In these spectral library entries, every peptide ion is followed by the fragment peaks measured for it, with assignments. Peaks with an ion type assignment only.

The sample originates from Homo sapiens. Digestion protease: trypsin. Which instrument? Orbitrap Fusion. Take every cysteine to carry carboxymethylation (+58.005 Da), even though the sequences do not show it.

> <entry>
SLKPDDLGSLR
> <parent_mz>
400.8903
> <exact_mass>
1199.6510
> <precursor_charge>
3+
(872.454) 0.12 [y8]
(656.330) 0.27 [b6]
(545.344) 0.11 [y5]
(456.212) 0.20 [KPDD internal]
(432.260) 1.00 [y4]
(415.236) 0.07 [y4-NH3]
(414.249) 0.09 [y4-H2O]
(375.238) 0.15 [y3]
(328.116) 0.17 [PDD internal]
(288.205) 0.14 [y2]
(271.180) 0.08 [y2-NH3]
(242.187) 0.07 [LK internal]
(201.124) 0.12 [b2]
(183.114) 0.07 [b2-H2O]
(175.119) 0.41 [y1]
(173.129) 0.44 [a2]
(158.093) 0.08 [y1-NH3]
Probability correct: 99%

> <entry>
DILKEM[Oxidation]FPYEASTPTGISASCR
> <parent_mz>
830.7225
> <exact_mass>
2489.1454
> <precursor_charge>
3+
(1208.566) 0.05 [y12]
(1153.572) 0.04 [b9]
(1137.527) 0.10 [y11]
(1050.495) 0.09 [y10]
(949.447) 1.00 [y9]
(931.439) 0.06 [y9-H2O]
(893.449) 0.27 [b7]
(852.395) 0.17 [y8]
(751.345) 0.20 [y7]
(746.381) 0.08 [b6]
(694.325) 0.05 [y6]
(641.809) 0.05 [b10 2+]
(581.239) 0.23 [y5]
(552.254) 0.07 [KEM[Oxidation]F internal]
(516.747) 0.04 [y10-H2O 2+]
(495.754) 0.06 [b8 2+]
(494.205) 0.05 [y4]
(475.227) 0.22 [y9 2+]
(461.205) 0.08 [PYEA internal]
(390.168) 0.15 [PYE internal]
(261.124) 0.06 [PY internal]
(233.129) 0.09 [PY-CO internal]
(229.119) 0.17 [b2]
(227.176) 0.04 [IL internal]
(201.124) 0.21 [a2]
(199.181) 0.05 [IL-CO internal]
(199.108) 0.04 [TP internal]
(171.113) 0.04 [GI internal]
Probability correct: 99%

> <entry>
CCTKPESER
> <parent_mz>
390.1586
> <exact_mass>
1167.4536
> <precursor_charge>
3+
(745.380) 0.04 [y6]
(617.294) 1.00 [y5]
(600.270) 0.05 [y5-NH3]
(599.283) 0.05 [y5-H2O]
(520.241) 0.15 [y4]
(502.231) 0.12 [y4-H2O]
(373.190) 0.08 [y6 2+]
(309.150) 0.15 [y5 2+]
(304.163) 0.15 [y2]
(300.145) 0.04 [y5-H2O 2+]
(295.043) 0.11 [a2]
(230.151) 0.07 [TK internal]
(227.104) 0.04 [PE internal]
(212.139) 0.05 [TK-H2O internal]
(199.109) 0.06 [PE-CO internal]
(175.119) 0.28 [y1]
(158.092) 0.04 [y1-NH3]
(134.027) 0.32 [a1]
Probability correct: 99%